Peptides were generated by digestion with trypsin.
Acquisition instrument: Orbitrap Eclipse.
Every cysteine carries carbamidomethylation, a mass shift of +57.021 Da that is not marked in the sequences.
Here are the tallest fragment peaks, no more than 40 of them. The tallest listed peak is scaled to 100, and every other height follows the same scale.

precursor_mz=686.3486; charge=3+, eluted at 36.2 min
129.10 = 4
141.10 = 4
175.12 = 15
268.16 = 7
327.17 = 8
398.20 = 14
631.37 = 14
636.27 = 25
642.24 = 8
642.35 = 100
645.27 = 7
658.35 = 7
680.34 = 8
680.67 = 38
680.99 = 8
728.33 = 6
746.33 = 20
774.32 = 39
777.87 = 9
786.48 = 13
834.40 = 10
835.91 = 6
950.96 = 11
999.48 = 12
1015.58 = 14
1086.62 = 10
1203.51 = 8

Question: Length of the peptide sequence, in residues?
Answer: Residues: 17.

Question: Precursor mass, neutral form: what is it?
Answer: 2056.024 Da, where the mass equals 3 times (m/z − 1.00728).

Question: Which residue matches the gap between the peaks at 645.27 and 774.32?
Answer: Between the peaks lies a gap of 129.05, matching glutamate (E), for which the residue mass is 129.04.

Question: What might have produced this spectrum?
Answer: RTEEEEPREDALVLSQR
ID confidence: secure

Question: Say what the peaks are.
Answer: y1 175.12, b10++ 636.27, y11++ 642.35, b5 645.27, precursor-H2O+++ 680.34, precursor-NH3+++ 680.67, b12++ 728.33, a6 746.33, b6 774.32, b13++ 777.87, y7 786.48, b14++ 834.40, y14++ 835.91, y16++ 950.96

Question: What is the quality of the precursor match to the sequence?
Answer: Theoretical m/z 686.3468; mass error +2.7 ppm.

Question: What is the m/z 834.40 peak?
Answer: The annotation at m/z 834.40 is b14++, which stands for the first 14 residues (RTEEEEPREDALVL), charge 2+.

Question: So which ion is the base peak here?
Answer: The signal at m/z 642.35 is annotated y11++: the last 11 residues (PREDALVLSQR), charge 2+.

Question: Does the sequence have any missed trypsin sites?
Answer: 2 found, after R1 and R8.